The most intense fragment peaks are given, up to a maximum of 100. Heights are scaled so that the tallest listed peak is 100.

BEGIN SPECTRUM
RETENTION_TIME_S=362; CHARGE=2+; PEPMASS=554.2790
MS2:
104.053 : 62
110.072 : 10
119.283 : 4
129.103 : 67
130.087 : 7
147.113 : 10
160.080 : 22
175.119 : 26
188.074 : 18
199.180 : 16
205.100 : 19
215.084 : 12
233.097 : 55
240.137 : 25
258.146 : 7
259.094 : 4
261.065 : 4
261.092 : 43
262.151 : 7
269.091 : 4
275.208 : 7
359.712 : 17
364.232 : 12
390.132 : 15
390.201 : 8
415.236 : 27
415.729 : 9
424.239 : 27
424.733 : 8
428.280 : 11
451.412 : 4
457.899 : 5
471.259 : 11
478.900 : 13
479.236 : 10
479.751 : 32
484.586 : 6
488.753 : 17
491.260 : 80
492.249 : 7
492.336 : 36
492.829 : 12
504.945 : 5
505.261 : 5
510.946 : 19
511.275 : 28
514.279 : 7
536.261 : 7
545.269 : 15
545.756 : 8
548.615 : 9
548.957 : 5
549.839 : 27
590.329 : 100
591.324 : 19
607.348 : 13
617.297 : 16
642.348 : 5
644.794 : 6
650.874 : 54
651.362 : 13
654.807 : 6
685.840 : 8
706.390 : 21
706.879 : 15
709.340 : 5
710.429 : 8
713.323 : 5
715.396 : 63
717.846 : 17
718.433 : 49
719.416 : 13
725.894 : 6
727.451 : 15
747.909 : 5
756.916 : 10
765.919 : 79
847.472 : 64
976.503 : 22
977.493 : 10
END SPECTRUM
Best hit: MEEKVTQSR (99%)
Modifications: none
Calculated monoisotopic mass: 1106.5390 Da
Bond coverage: 7 of 8
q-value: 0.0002
Precursor neutral mass: 1106.543 Da
Residues whose order the peaks leave open: T6-Q7
Peak assignments: 104.053 is Imm-M, 175.119 is y1+, 233.097 is a2+, 240.137 is int EK-H2O, 258.146 is int EK, 259.094 is int EE, 261.092 is b2+, 262.151 is y2+, 359.712 is y6++, 390.132 is b3+, 415.236 is y7-H2O++, 415.729 is y7-NH3++, 424.239 is y7++, 479.751 is y8-H2O++, 488.753 is y8++, 491.260 is y4+, 545.269 is p-H2O++, 545.756 is p-NH3++, 590.329 is y5+, 617.297 is b5+, 718.433 is y6+, 847.472 is y7+, 976.503 is y8+

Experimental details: Recorded for this sample: material: cells; genotype: wild type; treatment: electron donor: ethanol; dose: 20 mM; medium: sulfate basal medium with cobalt and vitamin B12; time: mid-exponential phase. The digest was prepared with trypsin. The measurements used Orbitrap Exploris 480 as the mass spectrometer and HCD for fragmentation.